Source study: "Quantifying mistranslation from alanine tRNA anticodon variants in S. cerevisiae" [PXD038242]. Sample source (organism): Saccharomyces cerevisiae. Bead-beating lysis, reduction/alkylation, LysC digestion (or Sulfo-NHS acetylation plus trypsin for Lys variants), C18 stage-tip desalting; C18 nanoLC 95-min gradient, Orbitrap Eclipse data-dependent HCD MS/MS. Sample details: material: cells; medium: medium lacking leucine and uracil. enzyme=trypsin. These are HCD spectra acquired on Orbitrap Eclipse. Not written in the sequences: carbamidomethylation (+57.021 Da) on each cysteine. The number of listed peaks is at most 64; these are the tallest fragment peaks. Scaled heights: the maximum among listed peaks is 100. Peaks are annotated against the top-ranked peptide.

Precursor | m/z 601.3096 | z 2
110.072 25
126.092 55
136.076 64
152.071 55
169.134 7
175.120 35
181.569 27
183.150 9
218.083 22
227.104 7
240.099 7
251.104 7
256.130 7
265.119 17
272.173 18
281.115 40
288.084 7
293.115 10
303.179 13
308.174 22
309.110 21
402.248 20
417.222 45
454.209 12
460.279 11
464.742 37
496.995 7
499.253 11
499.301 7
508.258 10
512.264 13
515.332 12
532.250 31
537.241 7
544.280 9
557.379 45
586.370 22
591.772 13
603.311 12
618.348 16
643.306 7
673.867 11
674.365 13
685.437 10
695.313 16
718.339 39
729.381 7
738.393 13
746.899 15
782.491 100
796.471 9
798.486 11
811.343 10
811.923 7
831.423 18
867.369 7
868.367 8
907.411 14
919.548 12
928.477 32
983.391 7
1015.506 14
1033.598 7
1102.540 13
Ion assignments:
175.120  y1 +R
603.311  y4 +EEK[+42.0106]
718.339  y5 +D
831.423  y6 +L
928.477  y7 +P
464.742  y7(2+)
1015.506  y8 +S
508.258  y8(2+)
1102.540  y9 +S
499.253  y8-H2O(2+)
256.130  b3-H2O
126.092  Imm-K(ac)-NH3
Candidate: VSSPLDEEK[+42.0106]R
Match confidence: almost certain, 99%
Modifications: acetylation on K9; Molecular formula: C50H84N14O20; Theoretical neutral mass: 1200.5986 Da; Error: +5.0 ppm; Bond coverage: 7 of 9; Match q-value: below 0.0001; Protein match: Uncharacterized protein JIP4 (JIP4, Q03361); Location: 84-93; Precursor neutral mass: 1200.605 Da; Order not shown by the fragments: E7-K9